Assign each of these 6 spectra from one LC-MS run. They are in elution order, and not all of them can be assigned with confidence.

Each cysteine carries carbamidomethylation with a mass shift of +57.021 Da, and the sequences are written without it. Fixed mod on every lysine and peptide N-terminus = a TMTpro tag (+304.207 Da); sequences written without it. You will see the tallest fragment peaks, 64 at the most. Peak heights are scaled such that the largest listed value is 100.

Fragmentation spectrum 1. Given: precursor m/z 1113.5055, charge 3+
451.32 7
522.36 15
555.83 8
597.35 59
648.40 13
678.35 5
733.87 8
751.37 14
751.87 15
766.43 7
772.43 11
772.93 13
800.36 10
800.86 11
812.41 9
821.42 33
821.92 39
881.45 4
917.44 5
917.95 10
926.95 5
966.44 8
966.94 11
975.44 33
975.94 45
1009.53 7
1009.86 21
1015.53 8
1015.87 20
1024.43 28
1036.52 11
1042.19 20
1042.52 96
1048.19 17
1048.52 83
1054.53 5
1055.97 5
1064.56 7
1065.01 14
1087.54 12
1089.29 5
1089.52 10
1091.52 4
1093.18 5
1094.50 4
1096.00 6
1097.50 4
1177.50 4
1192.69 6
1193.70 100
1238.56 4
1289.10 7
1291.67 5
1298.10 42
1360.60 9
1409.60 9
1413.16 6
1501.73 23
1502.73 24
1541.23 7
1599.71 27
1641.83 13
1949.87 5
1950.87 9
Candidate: GCGVKT(+79.97)PPSS(+79.97)PPEVS(+79.97)EDEDAK (prob. 85%); alternatively GCGVKT(+79.97)PPS(+79.97)SPPEVS(+79.97)EDEDAK (prob. 5%)
Same sequence; the site is what is uncertain.
Assignments (best match): 451.32 y1, 522.36 y2, 766.43 y4, 881.45 y5, 1177.50 y7, 1599.71 y11, 800.36 y11^2, 1024.43 y15^2, 678.35 b4, 555.83 b5^2, 1291.67 b6, 1501.73 y11-H3PO4, 751.37 y11-H3PO4^2, 1949.87 y15-H3PO4, 975.44 y15-H3PO4^2, 1193.70 b6-H3PO4, 597.35 b6-H3PO4^2, 1641.83 b10-H3PO4, 821.42 b10-H3PO4^2, 751.87 y11-H3PO4^2+i, 800.86 y11^2+i, 821.92 b10-H3PO4^2+i, 975.94 y15-H3PO4^2+i, 1502.73 y11-H3PO4+i, 1950.87 y15-H3PO4+i

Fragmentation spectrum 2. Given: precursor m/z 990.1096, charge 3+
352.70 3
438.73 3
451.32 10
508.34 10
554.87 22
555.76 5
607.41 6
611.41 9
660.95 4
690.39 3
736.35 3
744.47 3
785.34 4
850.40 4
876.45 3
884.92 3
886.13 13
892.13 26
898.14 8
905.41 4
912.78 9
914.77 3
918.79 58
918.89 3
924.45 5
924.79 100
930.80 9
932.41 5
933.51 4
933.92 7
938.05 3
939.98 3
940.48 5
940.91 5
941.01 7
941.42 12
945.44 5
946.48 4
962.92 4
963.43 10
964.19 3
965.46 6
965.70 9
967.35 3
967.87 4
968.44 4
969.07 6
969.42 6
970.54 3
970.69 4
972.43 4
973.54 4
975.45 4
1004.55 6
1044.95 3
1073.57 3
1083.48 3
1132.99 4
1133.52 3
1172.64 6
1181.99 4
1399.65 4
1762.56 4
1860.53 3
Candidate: HTFSGVAS(+79.97)VES(+79.97)S(+79.97)SGEAFHVGK (prob. 35%); alternatively HTFSGVAS(+79.97)VESS(+79.97)S(+79.97)GEAFHVGK (prob. 30%); alternatively HTFSGVAS(+79.97)VES(+79.97)SS(+79.97)GEAFHVGK (prob. 30%)
Same sequence; the site is what is uncertain.
Assignments (best match): 451.32 y1, 508.34 y2, 607.41 y3, 744.47 y4, 785.34 y11^2, 690.39 b3, 933.51 b6, 1004.55 b7, 1399.65 b10, 736.35 y11-H3PO4^2, 850.40 y13-H3PO4^2, 969.42 y15-H3PO4^2, 1073.57 b8-H3PO4, 1172.64 b9-H3PO4

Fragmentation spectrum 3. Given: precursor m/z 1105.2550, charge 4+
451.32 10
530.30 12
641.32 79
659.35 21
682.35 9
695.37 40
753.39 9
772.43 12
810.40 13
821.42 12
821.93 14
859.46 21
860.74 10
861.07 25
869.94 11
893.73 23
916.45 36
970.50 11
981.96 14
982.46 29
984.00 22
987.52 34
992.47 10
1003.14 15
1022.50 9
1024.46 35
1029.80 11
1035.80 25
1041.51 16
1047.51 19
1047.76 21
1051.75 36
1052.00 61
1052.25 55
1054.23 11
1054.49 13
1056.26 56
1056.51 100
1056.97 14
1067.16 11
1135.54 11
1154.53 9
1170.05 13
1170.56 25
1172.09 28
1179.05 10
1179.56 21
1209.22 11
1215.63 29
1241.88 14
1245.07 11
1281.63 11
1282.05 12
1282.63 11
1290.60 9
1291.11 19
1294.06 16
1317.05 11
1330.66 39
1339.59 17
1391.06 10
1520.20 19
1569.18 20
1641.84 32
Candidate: FQDDRVTN(+0.98)GVHQEPNT(+79.97)GSSPGS(+79.97)PTLDIDQSIEQLNR at M+1 (prob. 90%)
Assignments: 530.30 y4, 659.35 y5, 772.43 y6, 859.46 y7, 987.52 y8, 1215.63 y10, 1330.66 y11, 1641.84 y14, 821.42 y14^2, 981.96 y17^2, 695.37 b3, 810.40 b4, 1281.63 b8, 641.32 b8^2, 916.45 b13^2, 970.50 y8-NH3, 1135.54 b18-H3PO4^2, 1179.05 b19-H3PO4^2, 1339.59 b22-H3PO4^2, 821.93 y14^2+i, 982.46 y17^2+i, 1179.56 b19-H3PO4^2+i, 1282.63 b8+i

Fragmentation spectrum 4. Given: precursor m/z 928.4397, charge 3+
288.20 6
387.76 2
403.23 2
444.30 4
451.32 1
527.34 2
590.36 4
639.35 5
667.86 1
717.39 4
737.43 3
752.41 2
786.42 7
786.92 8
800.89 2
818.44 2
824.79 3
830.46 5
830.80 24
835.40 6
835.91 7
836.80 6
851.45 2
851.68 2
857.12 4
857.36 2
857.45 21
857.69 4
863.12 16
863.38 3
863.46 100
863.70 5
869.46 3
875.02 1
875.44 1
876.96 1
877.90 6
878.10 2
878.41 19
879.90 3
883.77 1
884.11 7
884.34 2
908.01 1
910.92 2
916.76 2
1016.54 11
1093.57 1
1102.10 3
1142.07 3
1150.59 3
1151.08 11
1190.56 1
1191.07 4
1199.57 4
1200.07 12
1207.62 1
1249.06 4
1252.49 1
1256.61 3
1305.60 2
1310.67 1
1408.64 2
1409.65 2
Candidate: TVIRLPS(+79.97)GS(+79.97)GPAS(+79.97)PTTGSAVDIR (prob. 95%)
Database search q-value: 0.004
Assignments: 288.20 y2, 403.23 y3, 717.39 y7, 818.44 y8, 1016.54 y10, 1408.64 y14, 387.76 b4^2, 444.30 b5^2, 800.89 b12^2, 1310.67 y14-H3PO4, 527.34 b7-H3PO4^2, 639.35 b9-H3PO4^2, 667.86 b10-H3PO4^2, 835.40 b13-H3PO4^2, 1199.57 b21-H3PO4^2, 835.91 b13-H3PO4^2+i, 1409.65 y14+i

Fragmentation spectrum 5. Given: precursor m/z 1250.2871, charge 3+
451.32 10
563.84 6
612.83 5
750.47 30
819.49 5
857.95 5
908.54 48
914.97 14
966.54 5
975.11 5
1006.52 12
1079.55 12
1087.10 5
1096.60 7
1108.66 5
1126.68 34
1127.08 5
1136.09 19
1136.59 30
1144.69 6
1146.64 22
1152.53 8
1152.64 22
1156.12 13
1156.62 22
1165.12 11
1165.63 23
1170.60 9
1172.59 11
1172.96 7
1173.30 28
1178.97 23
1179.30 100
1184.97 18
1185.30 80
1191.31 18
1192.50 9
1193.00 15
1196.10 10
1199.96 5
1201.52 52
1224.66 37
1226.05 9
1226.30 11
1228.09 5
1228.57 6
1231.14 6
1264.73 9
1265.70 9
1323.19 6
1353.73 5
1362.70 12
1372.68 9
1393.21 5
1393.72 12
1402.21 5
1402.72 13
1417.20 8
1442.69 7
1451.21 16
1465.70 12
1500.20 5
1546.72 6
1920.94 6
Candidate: HQVRT(+79.97)PSPLALEDTVELSS(+79.97)PPLS(+79.97)PTTK (prob. 70%); alternatively HQVRT(+79.97)PSPLALEDTVELS(+79.97)SPPLS(+79.97)PTTK (prob. 10%); alternatively HQVRTPS(+79.97)PLALEDTVELSS(+79.97)PPLS(+79.97)PTTK (prob. 5%)
Same sequence; the site is what is uncertain.
Assignments (best match): 451.32 y1, 750.47 y4, 1224.66 y8, 612.83 y8^2, 1920.94 y14, 1006.52 b5, 914.97 b13^2, 1079.55 b16^2, 1136.09 b17^2, 1500.20 b23^2, 819.49 y5-H3PO4, 1126.68 y8-H3PO4, 563.84 y8-H3PO4^2, 1231.14 y20-H3PO4^2, 1323.19 y22-H3PO4^2, 908.54 b5-H3PO4, 1172.59 b7-H2O, 1087.10 b17-H3PO4^2, 1127.08 b17-H2O^2, 1170.60 b18-H2O^2, 1451.21 b23-H3PO4^2, 1136.59 b17^2+i

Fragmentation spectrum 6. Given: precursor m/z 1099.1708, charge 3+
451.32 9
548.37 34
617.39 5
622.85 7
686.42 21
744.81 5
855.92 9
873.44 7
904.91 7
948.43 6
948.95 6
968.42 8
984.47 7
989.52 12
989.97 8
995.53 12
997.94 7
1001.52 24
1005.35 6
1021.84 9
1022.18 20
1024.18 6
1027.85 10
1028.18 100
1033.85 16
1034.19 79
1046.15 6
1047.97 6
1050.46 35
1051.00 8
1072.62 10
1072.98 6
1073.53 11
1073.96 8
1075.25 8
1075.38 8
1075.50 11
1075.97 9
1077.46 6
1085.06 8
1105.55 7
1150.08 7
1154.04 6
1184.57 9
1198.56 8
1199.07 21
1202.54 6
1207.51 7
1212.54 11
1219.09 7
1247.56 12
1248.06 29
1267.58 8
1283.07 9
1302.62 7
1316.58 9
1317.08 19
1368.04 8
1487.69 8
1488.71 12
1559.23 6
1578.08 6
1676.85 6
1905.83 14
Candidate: SS(+79.97)KAS(+79.97)LGS(+79.97)LEGEVEAEASS(+79.97)PK (prob. 50%); alternatively S(+79.97)S(+79.97)KASLGS(+79.97)LEGEVEAEASS(+79.97)PK (prob. 20%); alternatively S(+79.97)SKAS(+79.97)LGS(+79.97)LEGEVEAEASS(+79.97)PK (prob. 15%)
Same sequence; the site is what is uncertain.
Assignments (best match): 451.32 y1, 548.37 y2, 873.44 y5, 1073.53 y7, 1202.54 y8, 1487.69 y11, 904.91 b10^2, 997.94 b12^2, 1247.56 b17^2, 617.39 y3-H3PO4, 984.47 y6-H2O, 1184.57 y8-H2O, 968.42 y15-H2O^2, 1212.54 b5-NH3, 622.85 b6-H3PO4^2, 855.92 b10-H3PO4^2, 948.95 b12-H3PO4^2, 1198.56 b17-H3PO4^2, 1199.07 b17-H3PO4^2+i, 1248.06 b17^2+i

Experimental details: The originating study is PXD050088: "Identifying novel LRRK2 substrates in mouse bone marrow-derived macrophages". Sample species: Mus musculus. The study asks how the Parkinson's disease-linked LRRK2 G2019S variant, and a kinase-dead D1994A mutant, change LRRK2 substrate phosphorylation in mouse bone marrow-derived macrophages after lysosomal damage. Wild-type and mutant macrophages, untreated or treated with LLOMe, were compared by TMTpro 16-plex proteomics and phosphoproteomics with four replicates per condition. The sample: material: bone marrow-derived macrophages. The proteins were cleaved with trypsin. Instrument: Orbitrap Eclipse; fragmentation: CID.